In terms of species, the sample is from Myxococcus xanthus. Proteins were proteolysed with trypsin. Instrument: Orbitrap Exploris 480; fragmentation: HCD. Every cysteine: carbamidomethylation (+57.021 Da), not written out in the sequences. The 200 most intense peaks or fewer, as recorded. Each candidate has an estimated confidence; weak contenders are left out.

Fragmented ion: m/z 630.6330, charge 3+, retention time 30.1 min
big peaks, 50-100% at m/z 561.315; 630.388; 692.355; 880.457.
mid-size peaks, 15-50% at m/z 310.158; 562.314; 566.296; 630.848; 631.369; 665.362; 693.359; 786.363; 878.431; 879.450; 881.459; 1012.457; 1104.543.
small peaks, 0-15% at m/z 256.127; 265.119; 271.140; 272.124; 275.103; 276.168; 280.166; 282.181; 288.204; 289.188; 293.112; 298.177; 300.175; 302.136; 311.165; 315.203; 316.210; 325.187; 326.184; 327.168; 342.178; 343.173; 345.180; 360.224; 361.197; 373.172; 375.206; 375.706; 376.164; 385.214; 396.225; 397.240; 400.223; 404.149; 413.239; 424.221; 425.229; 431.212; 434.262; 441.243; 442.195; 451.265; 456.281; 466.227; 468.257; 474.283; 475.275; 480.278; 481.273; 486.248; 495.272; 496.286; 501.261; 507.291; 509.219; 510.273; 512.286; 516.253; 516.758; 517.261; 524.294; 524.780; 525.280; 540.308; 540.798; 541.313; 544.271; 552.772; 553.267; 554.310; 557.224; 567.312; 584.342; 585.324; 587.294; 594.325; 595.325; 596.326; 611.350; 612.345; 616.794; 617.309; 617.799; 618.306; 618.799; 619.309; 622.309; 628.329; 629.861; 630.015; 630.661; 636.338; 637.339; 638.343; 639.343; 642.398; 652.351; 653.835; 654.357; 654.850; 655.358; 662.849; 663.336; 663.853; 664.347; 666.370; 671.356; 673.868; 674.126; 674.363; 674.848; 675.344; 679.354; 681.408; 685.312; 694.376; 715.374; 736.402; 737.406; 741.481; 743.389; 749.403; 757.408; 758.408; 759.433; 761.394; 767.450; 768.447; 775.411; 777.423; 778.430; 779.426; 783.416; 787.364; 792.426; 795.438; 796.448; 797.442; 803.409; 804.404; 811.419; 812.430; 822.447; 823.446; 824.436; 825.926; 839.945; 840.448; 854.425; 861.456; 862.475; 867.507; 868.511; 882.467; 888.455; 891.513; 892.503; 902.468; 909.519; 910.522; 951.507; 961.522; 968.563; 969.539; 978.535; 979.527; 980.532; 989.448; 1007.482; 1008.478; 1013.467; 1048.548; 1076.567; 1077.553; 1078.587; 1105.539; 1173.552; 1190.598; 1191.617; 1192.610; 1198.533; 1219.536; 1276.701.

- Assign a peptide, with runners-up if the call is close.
  TKDPTQDPEWMSLWR
P(correct): 0.99

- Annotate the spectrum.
  692.355 -> y5, 561.315 -> y4, 878.431 -> y6, 786.363 -> b7, 1012.457 -> b9, 693.359 -> y5 isotope, 1104.543 -> y8, 562.314 -> y4 isotope, 552.772 -> y8^2+, 474.283 -> y3, 442.195 -> DPTQ internal, 1007.482 -> y7, 1105.539 -> y8 isotope, 1013.467 -> b9 isotope, 345.180 -> b3, 787.364 -> b7 isotope, 361.197 -> y2, 424.221 -> b4-18, 1198.533 -> b10, 1008.478 -> y7 isotope, 327.168 -> b3-18, 1219.536 -> y9, 989.448 -> y7-18, 431.212 -> y6-17^2+
Probably co-isolated: VAGNVVAPSLVGSVEFAAAK [z=3] - 289.188 -> y3, 342.178 -> b4, 360.224 -> y4, 441.243 -> b5, 507.291 -> y5, 611.350 -> b7, 636.338 -> y6, 795.438 -> b9